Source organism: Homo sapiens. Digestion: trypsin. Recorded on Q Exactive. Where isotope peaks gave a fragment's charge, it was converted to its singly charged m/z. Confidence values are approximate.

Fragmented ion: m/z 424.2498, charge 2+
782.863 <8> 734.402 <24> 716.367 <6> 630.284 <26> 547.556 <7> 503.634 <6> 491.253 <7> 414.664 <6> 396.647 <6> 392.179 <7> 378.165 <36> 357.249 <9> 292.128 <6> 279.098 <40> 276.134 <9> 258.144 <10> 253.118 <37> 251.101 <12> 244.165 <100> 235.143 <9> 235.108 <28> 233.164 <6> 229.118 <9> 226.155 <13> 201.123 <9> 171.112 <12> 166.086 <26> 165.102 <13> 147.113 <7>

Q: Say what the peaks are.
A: y2 at 244.165 | internal-DYV at 378.165 | y6 at 734.402 | y2-H2O at 226.155 | b2 at 229.118 | y3 at 357.249 | a2 at 201.123 | b4 at 491.253 | b3 at 392.179 | y1 at 147.113

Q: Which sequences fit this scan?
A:
1. IDYVIPK - 99%

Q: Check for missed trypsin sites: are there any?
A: None.

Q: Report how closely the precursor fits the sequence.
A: Compared with the calculated m/z (424.2498), the error amounts to -0.1 ppm.

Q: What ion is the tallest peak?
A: At m/z 244.165 the ion is y2, which denotes the last 2 residues (PK), charge 1+.

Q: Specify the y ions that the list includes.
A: y1, y2, y3 and y6.